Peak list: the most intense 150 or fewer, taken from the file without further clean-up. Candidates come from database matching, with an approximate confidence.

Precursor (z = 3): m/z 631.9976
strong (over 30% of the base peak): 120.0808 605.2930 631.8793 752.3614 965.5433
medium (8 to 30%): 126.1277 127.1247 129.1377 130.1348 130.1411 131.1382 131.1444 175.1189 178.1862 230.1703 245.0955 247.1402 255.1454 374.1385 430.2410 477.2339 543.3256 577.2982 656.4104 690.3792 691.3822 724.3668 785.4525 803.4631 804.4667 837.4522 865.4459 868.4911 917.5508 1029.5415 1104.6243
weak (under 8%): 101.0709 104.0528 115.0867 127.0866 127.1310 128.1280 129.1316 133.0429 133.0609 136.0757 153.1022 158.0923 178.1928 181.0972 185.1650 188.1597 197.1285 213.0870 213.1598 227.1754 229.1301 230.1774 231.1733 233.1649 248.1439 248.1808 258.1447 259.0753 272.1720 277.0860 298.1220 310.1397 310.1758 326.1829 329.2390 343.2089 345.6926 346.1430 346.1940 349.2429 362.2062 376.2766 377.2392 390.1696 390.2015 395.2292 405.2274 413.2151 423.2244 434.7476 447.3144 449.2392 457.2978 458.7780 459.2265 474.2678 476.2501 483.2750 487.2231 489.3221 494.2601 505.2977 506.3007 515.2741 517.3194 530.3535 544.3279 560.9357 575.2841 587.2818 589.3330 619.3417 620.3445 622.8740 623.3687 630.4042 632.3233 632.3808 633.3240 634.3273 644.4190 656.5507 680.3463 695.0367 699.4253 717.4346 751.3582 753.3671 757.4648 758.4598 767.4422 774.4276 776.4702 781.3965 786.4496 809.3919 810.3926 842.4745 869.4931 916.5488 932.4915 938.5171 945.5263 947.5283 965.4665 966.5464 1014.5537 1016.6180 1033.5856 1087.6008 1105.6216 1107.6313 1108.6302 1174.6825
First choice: (+229.16)-C(+57.02)SQFIPM(+15.99)EIISAPR
Estimated probability: 98%
Modifications: a TMT 6/10/11-plex tag on the N-terminus, carbamidomethylation on C1 and oxidation on M7 | Elemental formula: C80[13C]4H137N20[15N]O24S2 | Theoretical neutral mass: 1892.9691 Da | Error: +1.0 ppm | Share of listed intensity explained: 59% | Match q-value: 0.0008 | Organism: Homo sapiens | Precursor neutral mass: 1892.971 Da | Residues the ladder does not order: none
Ions assigned: 101.0709 Q immonium, 104.0528 M immonium, 120.0808 F immonium, 126.1277 tag reporter, 127.1247 tag reporter, 127.1310 tag reporter, 128.1280 tag reporter, 129.1316 tag reporter, 129.1377 tag reporter, 130.1348 tag reporter, 130.1411 tag reporter, 131.1382 tag reporter, 131.1444 tag reporter, 133.0429 C(cam) immonium, 158.0923 y1-17, 175.1189 y1, 227.1754 internal-II, 230.1703 whole tag, 231.1733 whole tag iso1, 245.0955 internal-PM(+15.99), 255.1454 y2-17, 259.0753 internal-M(+15.99)E-18, 272.1720 y2, 277.0860 internal-M(+15.99)E, 326.1829 y3-17, 343.2089 y3, 362.2062 a1, 374.1385 internal-PM(+15.99)E, 390.1696 internal-M(+15.99)EI, 390.2015 b1, 413.2151 y4-17, 430.2410 y4, 449.2392 a2, 459.2265 b2-18, 476.2501 internal-SQFI, 477.2339 b2, 483.2750 y9-64(2+), 487.2231 internal-IPM(+15.99)E, 515.2741 y9(2+), 543.3256 y5, 544.3279 y5 iso1, 577.2982 a3, 587.2818 b3-18, 605.2930 b3, 656.4104 y6, 724.3668 a4, 752.3614 b4, 753.3671 b4 iso1, 767.4422 y7-18, 785.4525 y7, 786.4496 y7 iso1, 837.4522 a5, 865.4459 b5, 868.4911 y8-64, 869.4931 y8-64 iso1, 932.4915 y8, 965.5433 y9-64, 966.5464 y9-64 iso1, 1029.5415 y9

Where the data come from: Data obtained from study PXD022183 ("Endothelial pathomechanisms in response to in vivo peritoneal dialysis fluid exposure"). organism=Homo sapiens. Digest: trypsin. MS2 spectra: HCD, acquired on Q Exactive.